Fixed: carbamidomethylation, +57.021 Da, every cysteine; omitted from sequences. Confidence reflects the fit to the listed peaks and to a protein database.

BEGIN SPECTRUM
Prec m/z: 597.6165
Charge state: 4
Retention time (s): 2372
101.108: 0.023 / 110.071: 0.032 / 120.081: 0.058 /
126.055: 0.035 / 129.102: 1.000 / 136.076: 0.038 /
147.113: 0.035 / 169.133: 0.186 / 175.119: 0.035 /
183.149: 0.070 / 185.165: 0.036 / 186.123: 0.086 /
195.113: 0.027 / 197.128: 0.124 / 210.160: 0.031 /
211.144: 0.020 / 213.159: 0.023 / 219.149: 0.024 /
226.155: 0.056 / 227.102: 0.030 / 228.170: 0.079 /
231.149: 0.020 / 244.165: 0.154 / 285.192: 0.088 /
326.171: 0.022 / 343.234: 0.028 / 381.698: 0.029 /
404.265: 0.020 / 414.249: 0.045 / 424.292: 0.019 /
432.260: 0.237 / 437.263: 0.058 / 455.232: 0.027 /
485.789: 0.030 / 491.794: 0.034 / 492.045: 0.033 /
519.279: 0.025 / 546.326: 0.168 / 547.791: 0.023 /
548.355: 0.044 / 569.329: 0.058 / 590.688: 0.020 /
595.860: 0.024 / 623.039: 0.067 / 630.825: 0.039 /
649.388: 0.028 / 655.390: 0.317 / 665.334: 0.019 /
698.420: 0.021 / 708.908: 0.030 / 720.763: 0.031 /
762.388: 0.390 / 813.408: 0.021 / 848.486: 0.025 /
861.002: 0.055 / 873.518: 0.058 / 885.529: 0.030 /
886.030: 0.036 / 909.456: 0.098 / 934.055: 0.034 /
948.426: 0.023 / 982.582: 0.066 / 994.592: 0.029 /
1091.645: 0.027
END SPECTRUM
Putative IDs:
1. KVPVPPPKKPEVPPTKVPEVPK	firm
Formula: C114H191N27O28 | Monoisotopic mass: 2386.4352 Da | Matched intensity: 53% | Protein: Titin (TTN, Q8WZ42) | Order not shown by the fragments: K1-V2, P3-V4, P7-K9, P10-E11, P14-V17, P18-E19
Fragment ions:
- 101.108: a1+
- 129.102: y1-H2O+
- 147.113: y1+
- 210.160: b2-H2O+
- 211.144: b2-NH3+
- 226.155: y2-H2O+
- 228.170: b2+
- 244.165: y2+
- 326.171: int(PEV)
- 343.234: y3+
- 424.292: b4+
- 546.326: y10++
- 548.355: int(PPPKK)
- 569.329: y5+
- 590.688: y16+++
- 595.860: y11++
- 623.039: y17+++
- 655.390: y18+++
- 698.420: b7-NH3+
- 708.908: y13++
- 720.763: y20+++
- 885.529: y16++
- 886.030: y16++ 13C
- 934.055: y17++
- 982.582: y18++
- 994.592: y9+
- 1091.645: y10+

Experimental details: Material from Homo sapiens was analysed. The protease used was trypsin. Frag. method: HCD.